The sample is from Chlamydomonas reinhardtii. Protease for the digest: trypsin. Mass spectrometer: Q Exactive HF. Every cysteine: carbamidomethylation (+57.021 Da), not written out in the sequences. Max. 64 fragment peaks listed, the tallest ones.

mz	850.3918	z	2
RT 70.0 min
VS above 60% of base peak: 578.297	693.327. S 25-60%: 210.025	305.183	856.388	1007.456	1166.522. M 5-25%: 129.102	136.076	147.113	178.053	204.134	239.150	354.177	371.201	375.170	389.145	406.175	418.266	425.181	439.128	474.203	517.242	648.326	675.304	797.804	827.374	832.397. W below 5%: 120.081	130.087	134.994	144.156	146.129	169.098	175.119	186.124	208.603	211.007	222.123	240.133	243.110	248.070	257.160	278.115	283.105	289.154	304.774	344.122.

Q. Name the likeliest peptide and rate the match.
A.
1) KQNYFYYN[+0.9840]CLTGK (confidence 99%)

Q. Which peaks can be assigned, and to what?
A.
147.113,y1+
204.134,y2+
305.183,y3+
418.266,y4+
578.297,y5+
693.327,y6+
856.388,y7+
1166.522,y9+
257.160,b2+
371.201,b3+
1007.456,b7+
129.102,y1-H2O+
130.087,y1-NH3+
186.124,y2-H2O+
239.150,b2-H2O+
240.133,b2-NH3+
354.177,b3-NH3+
517.242,b4-NH3+
827.374,b6-NH3+
243.110,internal-QN
278.115,internal-NY
375.170,internal-CLT
406.175,internal-QNY
425.181,internal-NYF
439.128,internal-YN[+0.9840]C
474.203,internal-YFY
120.081,immonium F
136.076,immonium Y

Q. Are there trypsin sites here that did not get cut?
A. The count is 1, after K1.

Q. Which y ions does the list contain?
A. y1, y2, y3, y4, y5, y6, y7 and y9.